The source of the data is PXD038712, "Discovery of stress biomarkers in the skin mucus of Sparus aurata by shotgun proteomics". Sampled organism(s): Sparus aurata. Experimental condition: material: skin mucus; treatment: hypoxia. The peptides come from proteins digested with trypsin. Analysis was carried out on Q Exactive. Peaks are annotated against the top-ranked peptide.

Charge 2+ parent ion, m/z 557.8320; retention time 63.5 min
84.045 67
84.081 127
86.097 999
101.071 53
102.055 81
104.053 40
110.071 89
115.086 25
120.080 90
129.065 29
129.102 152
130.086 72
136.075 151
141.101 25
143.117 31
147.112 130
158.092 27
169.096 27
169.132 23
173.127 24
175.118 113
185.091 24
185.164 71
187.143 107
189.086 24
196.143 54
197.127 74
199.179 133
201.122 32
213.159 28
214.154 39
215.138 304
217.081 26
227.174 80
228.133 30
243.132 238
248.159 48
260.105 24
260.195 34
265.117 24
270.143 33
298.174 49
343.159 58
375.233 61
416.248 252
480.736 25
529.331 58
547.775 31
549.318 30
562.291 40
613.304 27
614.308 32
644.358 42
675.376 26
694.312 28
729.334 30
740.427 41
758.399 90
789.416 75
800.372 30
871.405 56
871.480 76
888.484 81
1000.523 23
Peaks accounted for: 175.118 (y1); 562.291 (y5); 675.376 (y6); 789.416 (y7); 888.484 (y8); 227.174 (b2); 158.092 (y1-NH3); 199.179 (a2); 549.318 (parent-NH3 2+); 84.045 (imm. Q-NH3); 86.097 (imm. L/I); 101.071 (imm. Q)
Best candidate: LIVNLQTASR, 98%
Formula: C48H87N15O15
Matched intensity: 34%
Bond coverage: 5 of 9
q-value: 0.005
From protein: Nicastrin (NCSTN, A0A671W3H6)
Location: 399-408
Organism: Sparus aurata
Residues whose order the peaks leave open: Q6-S9
Likely also present: LEINDLPATK [z=2] - 147.112 (y1); 243.132 (b2); 248.159 (y2); 416.248 (y4); 529.331 (y5); 644.358 (y6); 758.399 (y7); 871.480 (y8); 1000.523 (y9)